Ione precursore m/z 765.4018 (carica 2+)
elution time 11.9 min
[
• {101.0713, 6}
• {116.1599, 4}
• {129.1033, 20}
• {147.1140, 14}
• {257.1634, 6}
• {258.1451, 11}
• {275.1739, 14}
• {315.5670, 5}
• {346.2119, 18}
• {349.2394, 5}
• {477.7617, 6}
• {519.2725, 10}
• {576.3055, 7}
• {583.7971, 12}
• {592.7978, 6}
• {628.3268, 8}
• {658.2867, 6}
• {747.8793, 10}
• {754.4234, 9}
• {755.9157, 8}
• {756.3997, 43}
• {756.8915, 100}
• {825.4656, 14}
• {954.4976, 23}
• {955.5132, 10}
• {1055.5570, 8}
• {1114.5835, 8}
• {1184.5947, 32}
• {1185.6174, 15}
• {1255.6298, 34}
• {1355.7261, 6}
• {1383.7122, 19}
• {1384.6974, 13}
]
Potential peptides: {"QRIINEAETEAQK": "high"}
Chemical formula: C63H108N20O24 | Monoisotopic mass: 1528.7845 Da | Explained intensity: 85% | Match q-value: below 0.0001 | From protein: Archaeal/vacuolar-type H+-ATPase subunit H (DEACI_0853, A0A8S0W506) | Residues: 63-75 | Organism: Acididesulfobacillus acetoxydans | Observed mass: 1528.789 Da
Interpreted peaks:
[
• {101.0713, 6} a1
• {116.1599, 4} unknown
• {129.1033, 20} y1-H2O
• {147.1140, 14} y1
• {257.1634, 6} y2-H2O
• {258.1451, 11} y2-NH3
• {275.1739, 14} y2
• {315.5670, 5} unknown
• {346.2119, 18} y3
• {349.2394, 5} unknown
• {477.7617, 6} b8^2
• {519.2725, 10} b9-H2O^2
• {576.3055, 7} y5
• {583.7971, 12} b10-H2O^2
• {592.7978, 6} b10^2
• {628.3268, 8} b11^2
• {658.2867, 6} unknown
• {747.8793, 10} unknown
• {754.4234, 9} b6
• {755.9157, 8} unknown
• {756.3997, 43} precursor-H2O^2
• {756.8915, 100} precursor-NH3^2
• {825.4656, 14} b7
• {954.4976, 23} b8
• {955.5132, 10} unknown
• {1055.5570, 8} b9
• {1114.5835, 8} unknown
• {1184.5947, 32} b10
• {1185.6174, 15} unknown
• {1255.6298, 34} b11
• {1355.7261, 6} unknown
• {1383.7122, 19} b12
• {1384.6974, 13} y12-NH3
]

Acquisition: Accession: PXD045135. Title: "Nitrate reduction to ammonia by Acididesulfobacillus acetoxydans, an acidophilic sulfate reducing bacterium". Organism of origin: Acididesulfobacillus acetoxydans. Experimental condition: strain: DSM 29876; material: cells; medium: anoxic basal medium with glycerol and yeast extract; time: mid-exponential phase; treatment: nitrate as electron acceptor (20 mM nitrate). enzyme=trypsin. Fragment spectra were generated by HCD and measured on Orbitrap Exploris 480.